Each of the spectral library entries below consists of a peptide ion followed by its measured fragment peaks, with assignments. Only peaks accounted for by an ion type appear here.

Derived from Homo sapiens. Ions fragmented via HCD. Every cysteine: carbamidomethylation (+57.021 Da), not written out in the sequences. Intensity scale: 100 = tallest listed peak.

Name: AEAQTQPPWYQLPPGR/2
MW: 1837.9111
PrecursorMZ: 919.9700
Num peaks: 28
136.076 7 imm. Y
173.092 1 a2
175.121 1 y1
200.104 3 int(AQ)
201.088 12 b2
212.104 3 int(QT-H2O)
230.115 3 int(QT)
232.142 3 y2
272.125 3 b3
329.194 3 y3
381.192 2 int(PPW)
400.183 6 b4
426.247 48 y4
483.222 7 b5-H2O
501.235 6 b5
539.330 8 y5
605.825 19 y10++
611.281 9 b6-H2O
612.273 3 b6-NH3
629.295 3 b6
667.393 2 y6
672.314 3 int(PPWYQ)
785.399 8 int(PPWYQL)
830.457 2 y7
1113.588 9 y9
1210.641 100 y10
1338.700 3 y11
1439.740 6 y12
Confidence in the match: 99%

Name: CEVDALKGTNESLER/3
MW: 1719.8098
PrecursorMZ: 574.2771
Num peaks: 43
102.055 12 imm. E
112.087 4 imm. R-NH3
133.043 37 a1
141.066 3 int(GT-H2O)
157.134 7 int(AL-CO)
158.092 7 y1-NH3
159.076 10 int(GT)
173.129 5 int(SL-CO)
175.119 52 y1
183.113 9 int(SL-H2O)
185.129 3 int(AL)
186.124 3 int(KG)
187.072 15 int(DA)
187.108 5 int(VD-CO)
201.123 11 int(SL)
215.103 31 int(VD)
242.186 9 int(LK)
262.086 51 a2
272.071 8 b2-H2O
286.140 29 int(VDA)
287.138 6 y2-NH3
290.080 40 b2
304.162 6 y2
389.147 7 b3
417.246 6 y3
486.166 5 b4-H2O
486.266 3 y4-H2O
504.278 27 y4
508.261 3 y9-H2O++
508.758 4 y9-NH3++
557.201 3 b5-H2O
609.324 4 y11++
615.307 5 y5-H2O
633.321 12 y5
716.373 4 y13++
730.340 4 y6-NH3
747.360 15 y6
848.410 15 y7
887.421 12 y8-H2O
888.412 11 y8-NH3
905.431 100 y8
1033.528 30 y9
1146.617 5 y10
Confidence in the match: 99%

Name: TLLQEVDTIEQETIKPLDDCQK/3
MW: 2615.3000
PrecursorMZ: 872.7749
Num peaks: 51
129.102 11 y1-H2O
147.113 6 y1
187.144 100 a2
199.181 5 int(LL-CO)
201.124 4 int(EV-CO)
215.103 4 int(VD)
215.139 83 b2
217.082 7 int(DT)
227.176 5 int(LL)
229.119 8 int(EV)
230.114 7 int(QE-CO)
240.097 8 int(QE-H2O)
242.150 26 int(LQ)
258.108 15 int(QE)
275.172 5 y2
298.141 5 int(VDT-H2O)
316.151 6 int(VDT)
326.172 5 int(PLD)
328.223 8 b3
344.183 4 int(TIE)
357.178 5 int(QEV)
359.157 4 int(QET)
371.193 17 int(LQE)
435.201 17 y3
439.257 4 b4-NH3
445.193 6 int(EVDT)
456.283 7 b4
459.210 4 int(DTIE)
472.207 5 int(QEVD)
550.229 15 y4
601.232 4 int(PLDDC)
665.256 12 y5
737.867 6 y12++
802.389 12 y13++
857.390 6 y7-H2O
858.936 5 y14++
875.393 85 y7
909.453 14 y15++
966.964 10 y16++
967.468 18 y16++ M+1
1003.488 31 y8
1016.499 10 y17++
1072.513 8 y18-NH3++
1081.017 10 y18++
1217.622 14 y10
1346.673 10 y11
1457.690 8 y12-NH3
1474.728 9 y12
1585.766 4 y13-H2O
1586.772 5 y13-H2O M+1
1603.756 14 y13
Confidence in the match: 99%